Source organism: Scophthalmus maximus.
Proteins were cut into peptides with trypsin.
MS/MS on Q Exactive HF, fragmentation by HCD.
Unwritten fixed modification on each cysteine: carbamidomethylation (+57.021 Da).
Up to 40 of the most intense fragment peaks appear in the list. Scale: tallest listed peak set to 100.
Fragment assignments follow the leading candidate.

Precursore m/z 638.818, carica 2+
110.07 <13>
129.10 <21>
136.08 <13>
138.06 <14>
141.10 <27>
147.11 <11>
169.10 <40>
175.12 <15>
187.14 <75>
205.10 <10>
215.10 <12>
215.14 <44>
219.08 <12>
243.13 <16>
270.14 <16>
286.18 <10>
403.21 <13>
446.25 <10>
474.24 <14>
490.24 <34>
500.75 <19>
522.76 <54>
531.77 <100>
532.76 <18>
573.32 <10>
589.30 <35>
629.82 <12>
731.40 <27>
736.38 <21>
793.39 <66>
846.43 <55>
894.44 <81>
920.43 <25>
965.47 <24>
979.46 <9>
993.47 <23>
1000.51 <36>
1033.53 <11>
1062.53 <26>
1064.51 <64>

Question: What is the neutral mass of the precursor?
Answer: First m/z − 1.00728, then × 2: 1275.621 Da.

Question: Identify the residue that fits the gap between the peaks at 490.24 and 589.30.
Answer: Gap of 99.06 observed, consistent with residue mass 99.07 for valine (V).

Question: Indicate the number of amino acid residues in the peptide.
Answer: It contains 13 residues.

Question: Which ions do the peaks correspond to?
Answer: {"y1+": 175.12, "y4+": 403.21, "y5+": 490.24, "y6+": 589.30, "y7+": 736.38, "y8+": 793.39, "y9+": 894.44, "y10+": 965.47, "y11+": 1062.53, "y11++": 531.77, "b2+": 215.10, "y10-H2O++": 474.24, "y11-H2O++": 522.76, "int. PA-CO": 141.10, "int. PA": 169.10, "int. PAT": 270.14}

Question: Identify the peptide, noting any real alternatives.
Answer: VDPATGFVSGGNR
Confidence in the match: 99%